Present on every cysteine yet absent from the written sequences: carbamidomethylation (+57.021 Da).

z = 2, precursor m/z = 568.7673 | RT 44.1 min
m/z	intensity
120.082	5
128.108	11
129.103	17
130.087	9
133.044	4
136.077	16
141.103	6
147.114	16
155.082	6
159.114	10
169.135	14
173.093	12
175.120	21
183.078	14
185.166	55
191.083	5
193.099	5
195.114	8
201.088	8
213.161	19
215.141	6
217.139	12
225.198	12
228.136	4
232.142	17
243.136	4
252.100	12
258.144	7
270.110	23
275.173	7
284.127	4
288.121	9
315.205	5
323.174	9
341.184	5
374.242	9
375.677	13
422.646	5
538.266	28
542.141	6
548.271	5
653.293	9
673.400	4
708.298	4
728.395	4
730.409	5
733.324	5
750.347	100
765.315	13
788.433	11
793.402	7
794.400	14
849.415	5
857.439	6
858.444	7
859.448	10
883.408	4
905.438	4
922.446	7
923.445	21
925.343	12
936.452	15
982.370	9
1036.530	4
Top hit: EASVPDAYER - secure, 99%
Mods: none; Elemental formula: C48H73N13O19; Theoretical neutral mass: 1135.5146 Da; Precursor mass error: +4.8 ppm; Share of listed intensity explained: 39%; Backbone bonds with an ion: 6 of 9; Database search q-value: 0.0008; Source protein: Glucose-6-phosphate 1-dehydrogenase (101746394, A0A8R2AV25); Protein positions: 409-418; Organism: Bombyx mori; Residues whose order the peaks leave open: E1-A2, A7-E9
Interpreted peaks: 175.12 (y1), 538.27 (y4), 653.29 (y5), 750.35 (y6), 375.68 (y6^2), 849.42 (y7), 936.45 (y8), 201.09 (b2), 288.12 (b3), 733.32 (y6-17), 183.08 (b2-18), 270.11 (b3-18), 173.09 (a2), 258.14 (int(ASV)), 284.13 (int(PDA)), 136.08 (imm. Y)

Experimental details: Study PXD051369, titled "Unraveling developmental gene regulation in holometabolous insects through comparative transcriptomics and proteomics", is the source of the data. Sample from Bombyx mori. Recorded for this sample: material: whole animal; time: egg, freshly laid (white); stage: egg. Enzymatic digestion was performed using trypsin. Mass spectrometer Orbitrap Exploris 480, fragmentation HCD.